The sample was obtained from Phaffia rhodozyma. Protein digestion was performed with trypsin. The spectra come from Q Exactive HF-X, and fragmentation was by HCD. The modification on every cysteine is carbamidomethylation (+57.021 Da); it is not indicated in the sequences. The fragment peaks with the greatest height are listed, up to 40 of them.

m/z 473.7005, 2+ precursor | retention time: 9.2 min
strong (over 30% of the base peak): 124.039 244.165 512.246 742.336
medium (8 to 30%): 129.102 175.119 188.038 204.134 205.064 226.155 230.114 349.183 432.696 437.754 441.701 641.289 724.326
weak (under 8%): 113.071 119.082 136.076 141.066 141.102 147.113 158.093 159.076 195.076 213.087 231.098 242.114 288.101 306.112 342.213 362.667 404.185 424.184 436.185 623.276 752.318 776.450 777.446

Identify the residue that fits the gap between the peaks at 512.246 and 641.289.
Delta = 129.043; match: glutamate (E) (residue mass 129.043).

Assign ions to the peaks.
742.336 = y6, 512.246 = y4, 641.289 = y5, 205.064 = b2, 175.119 = y1, 349.183 = y3, 441.701 = prec-CH4SO++, 724.326 = y6-H2O, 141.066 = b2-CH4SO, 362.667 = y6-H2O++, 136.076 = imm. Y, 306.112 = b3, 436.185 = y7-H2O++, 623.276 = y5-H2O, 242.114 = b3-CH4SO, 288.101 = b3-H2O, 158.093 = y1-NH3

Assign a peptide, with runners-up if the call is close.
GM(ox)TEYSSR
Confidence in the match: 99%
Alternatives: none in contention

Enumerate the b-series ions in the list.
b2 and b3.